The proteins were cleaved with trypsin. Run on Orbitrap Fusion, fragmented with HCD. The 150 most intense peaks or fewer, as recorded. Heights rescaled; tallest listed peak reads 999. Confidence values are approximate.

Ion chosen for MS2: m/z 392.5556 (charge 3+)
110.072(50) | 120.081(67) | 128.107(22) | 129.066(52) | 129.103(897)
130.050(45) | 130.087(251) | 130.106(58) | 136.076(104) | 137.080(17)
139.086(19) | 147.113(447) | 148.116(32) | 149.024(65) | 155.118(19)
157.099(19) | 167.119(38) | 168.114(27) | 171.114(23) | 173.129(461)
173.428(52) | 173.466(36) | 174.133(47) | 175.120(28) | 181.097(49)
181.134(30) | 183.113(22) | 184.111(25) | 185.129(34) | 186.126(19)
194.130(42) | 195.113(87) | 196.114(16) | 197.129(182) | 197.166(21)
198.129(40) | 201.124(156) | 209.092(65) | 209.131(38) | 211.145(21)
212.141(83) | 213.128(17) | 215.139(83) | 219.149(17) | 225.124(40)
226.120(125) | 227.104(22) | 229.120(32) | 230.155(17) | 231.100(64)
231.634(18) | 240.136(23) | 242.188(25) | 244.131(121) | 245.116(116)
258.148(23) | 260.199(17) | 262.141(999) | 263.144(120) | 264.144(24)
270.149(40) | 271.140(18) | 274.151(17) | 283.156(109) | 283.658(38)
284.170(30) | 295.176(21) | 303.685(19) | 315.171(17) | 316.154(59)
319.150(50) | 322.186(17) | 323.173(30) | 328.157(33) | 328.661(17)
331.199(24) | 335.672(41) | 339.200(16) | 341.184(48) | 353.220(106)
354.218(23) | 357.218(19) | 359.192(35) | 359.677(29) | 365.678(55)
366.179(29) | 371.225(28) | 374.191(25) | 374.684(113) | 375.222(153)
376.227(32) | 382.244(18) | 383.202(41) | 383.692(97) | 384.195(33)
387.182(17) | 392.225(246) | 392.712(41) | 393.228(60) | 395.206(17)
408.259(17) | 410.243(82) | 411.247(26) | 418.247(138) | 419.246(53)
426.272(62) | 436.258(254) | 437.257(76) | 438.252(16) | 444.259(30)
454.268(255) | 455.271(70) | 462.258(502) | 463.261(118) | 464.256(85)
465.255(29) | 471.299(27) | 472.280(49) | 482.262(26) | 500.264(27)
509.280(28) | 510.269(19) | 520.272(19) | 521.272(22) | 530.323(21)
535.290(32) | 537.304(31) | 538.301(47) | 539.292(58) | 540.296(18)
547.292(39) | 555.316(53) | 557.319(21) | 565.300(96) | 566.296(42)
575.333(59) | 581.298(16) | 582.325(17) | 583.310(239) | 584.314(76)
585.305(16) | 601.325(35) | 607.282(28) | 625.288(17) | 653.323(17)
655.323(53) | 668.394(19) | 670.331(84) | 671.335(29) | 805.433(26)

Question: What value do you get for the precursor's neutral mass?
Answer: 1174.645 Da, where the mass equals 3 times (m/z − 1.00728).

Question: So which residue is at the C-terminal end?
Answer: Lysine, K.

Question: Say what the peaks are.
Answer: y1 at 147.113; y2 at 262.141; y3 at 375.222; y4 at 462.258; y4++ at 231.634; y5 at 575.333; y7 at 805.433; b3 at 371.225; b4 at 472.280; b5 at 601.325; y1-H2O at 129.103; y1-NH3 at 130.087; y2-H2O at 244.131; y2-NH3 at 245.116; y3-H2O at 357.218; y5-H2O at 557.319; b2-H2O at 225.124; b3-H2O at 353.220; b4-H2O at 454.268; b5-H2O at 583.310; a2 at 215.139; internal SID at 316.154; internal KTE-H2O at 341.184; internal KTE at 359.192; y1-H2O isotope at 130.106; y1 isotope at 148.116; y2 isotope at 263.144; y3 isotope at 376.227; b4-H2O isotope at 455.271; y4 isotope at 463.261; b5-H2O isotope at 584.314

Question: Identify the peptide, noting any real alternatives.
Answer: ELKTEISIDK, probability 0.99